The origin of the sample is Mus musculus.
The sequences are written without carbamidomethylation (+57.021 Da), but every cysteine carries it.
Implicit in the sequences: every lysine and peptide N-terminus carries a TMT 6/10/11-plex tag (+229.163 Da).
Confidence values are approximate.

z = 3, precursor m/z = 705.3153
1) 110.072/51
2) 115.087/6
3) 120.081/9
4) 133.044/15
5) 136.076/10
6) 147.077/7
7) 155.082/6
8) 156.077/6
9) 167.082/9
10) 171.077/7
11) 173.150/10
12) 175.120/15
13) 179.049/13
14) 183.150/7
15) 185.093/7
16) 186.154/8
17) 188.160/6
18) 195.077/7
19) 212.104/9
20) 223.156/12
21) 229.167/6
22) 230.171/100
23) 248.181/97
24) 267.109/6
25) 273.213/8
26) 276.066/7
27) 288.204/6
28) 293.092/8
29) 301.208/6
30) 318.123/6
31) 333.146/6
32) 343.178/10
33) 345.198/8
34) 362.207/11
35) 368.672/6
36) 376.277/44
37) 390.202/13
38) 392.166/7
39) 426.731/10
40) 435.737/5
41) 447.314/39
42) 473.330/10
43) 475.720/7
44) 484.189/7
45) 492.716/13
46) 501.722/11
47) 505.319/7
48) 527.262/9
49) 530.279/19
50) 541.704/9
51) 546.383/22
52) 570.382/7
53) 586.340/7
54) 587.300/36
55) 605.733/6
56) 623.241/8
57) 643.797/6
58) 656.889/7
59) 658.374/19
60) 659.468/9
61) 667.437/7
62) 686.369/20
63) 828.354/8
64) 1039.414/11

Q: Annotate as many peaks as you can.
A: 230.171 (cleaved tag), 376.277 (y1), 447.314 (y2), 546.383 (y3), 343.178 (b4-H3PO4 2+), 541.704 (b7-H3PO4 2+), 659.468 (y4), 345.198 (b1), 484.189 (b6-H3PO4 2+), 392.166 (b4 2+), 605.733 (b8-H3PO4 2+)

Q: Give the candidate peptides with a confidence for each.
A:
  DRS(+79.97)DS(+79.97)DDQM(+15.99)LVAK - 0.99